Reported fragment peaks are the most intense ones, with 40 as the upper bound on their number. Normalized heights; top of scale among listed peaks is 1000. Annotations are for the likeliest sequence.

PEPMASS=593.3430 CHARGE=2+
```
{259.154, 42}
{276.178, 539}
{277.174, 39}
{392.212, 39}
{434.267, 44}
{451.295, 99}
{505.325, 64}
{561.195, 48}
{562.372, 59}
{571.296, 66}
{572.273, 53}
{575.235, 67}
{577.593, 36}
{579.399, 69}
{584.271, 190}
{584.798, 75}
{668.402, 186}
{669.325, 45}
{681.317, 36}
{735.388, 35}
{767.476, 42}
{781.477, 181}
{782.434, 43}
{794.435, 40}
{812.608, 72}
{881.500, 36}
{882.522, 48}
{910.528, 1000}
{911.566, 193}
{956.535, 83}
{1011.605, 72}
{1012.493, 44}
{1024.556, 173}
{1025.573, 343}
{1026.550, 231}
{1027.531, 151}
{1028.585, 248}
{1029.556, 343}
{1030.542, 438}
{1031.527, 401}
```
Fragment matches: 794.435 (y6) | 505.325 (b2 +(tmtpro)-SL) | 668.402 (b3 +Y) | 781.477 (b4 +L) | 910.528 (b5 +E) | 1011.605 (b6 +T) | 882.522 (a5)
Peptide: (tmtpro)-SLYLETR [99%]
PTMs: a TMTpro tag on the N-terminus
Monoisotopic mass: 1184.6726 Da
Precursor error: -1.0 ppm
Matched intensity: 26%
Bond coverage: 6 of 6
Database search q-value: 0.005
Observed mass: 1184.671 Da
Stretches of unproven order: none

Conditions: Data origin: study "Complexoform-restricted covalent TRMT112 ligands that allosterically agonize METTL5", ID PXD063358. Source species: Homo sapiens. The sample: strain: Ramos; material: cells; extract: streptavidin enrichment of probe-labelled proteins (protein-directed ABPP); method: TMT multiplex, MS3, Orbitrap; multiplexed conditions: DMSO or competitors FWG-1A, FWG-1B, FWG-2A, FWG-2B (50 µM, 3 h) followed by alkyne probes FWG-3A, FWG-3B, FWG-4A, FWG-4B (10 µM, 1 h); fraction: 07. Proteins were digested with trypsin. Fragmentation used: CID.